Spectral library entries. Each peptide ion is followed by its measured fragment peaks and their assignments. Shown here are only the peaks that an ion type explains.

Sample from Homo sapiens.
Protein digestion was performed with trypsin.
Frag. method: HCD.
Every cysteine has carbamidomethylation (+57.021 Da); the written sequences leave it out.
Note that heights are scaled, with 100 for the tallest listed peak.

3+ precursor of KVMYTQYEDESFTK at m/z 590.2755
129.102(36) <y1-H2O>
130.086(13) <y1-NH3>
136.076(100) <imm(Y)>
147.113(23) <y1>
248.161(21) <y2>
265.118(11) <int(YT)>
359.211(14) <b3>
395.227(13) <y3>
482.260(31) <y4>
522.277(19) <b4>
605.311(21) <b5-H2O>
611.303(22) <y5>
623.323(13) <b5>
726.329(65) <y6>
751.379(31) <b6>
837.360(16) <y7-H2O>
855.372(47) <y7>
1018.435(42) <y8>
Probability: 0.99

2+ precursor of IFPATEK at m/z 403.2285
120.082(39) <imm(F)>
129.103(4) <y1-H2O>
130.087(2) <y1-NH3>
141.103(3) <int(PA-CO)>
147.113(6) <y1>
169.098(8) <int(PA)>
231.099(3) <int(TE)>
233.166(64) <a2>
252.135(2) <int(PAT-H2O)>
258.146(5) <y2-H2O>
261.161(11) <b2>
264.147(1) <y5-H2O++>
270.146(7) <int(PAT)>
273.151(30) <y5++>
276.156(5) <y2>
346.684(2) <y6++>
359.195(4) <y3-H2O>
377.205(20) <y3>
399.189(12) <int(PATE)>
430.231(3) <y4-H2O>
448.242(12) <y4>
527.285(11) <y5-H2O>
545.295(100) <y5>
674.352(1) <y6-H2O>
692.365(10) <y6>
Probability: 0.99

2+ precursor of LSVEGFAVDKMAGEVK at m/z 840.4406
120.081(31) <imm(F)>
129.102(100) <y1-H2O>
130.086(18) <y1-NH3>
147.113(45) <y1>
159.113(20) <int(SV-CO)>
173.128(21) <a2>
187.108(14) <int(SV)>
201.123(42) <b2>
229.118(19) <int(VE)>
244.129(18) <int(DK)>
246.181(32) <y2>
282.181(48) <b3-H2O>
432.246(21) <y4>
503.281(26) <y5>
626.321(22) <y12++>
634.321(29) <y6>
762.416(35) <y7>
877.446(43) <y8>
976.511(35) <y9>
1047.549(50) <y10>
1251.641(41) <y12>
1380.681(27) <y13>
Probability: 0.99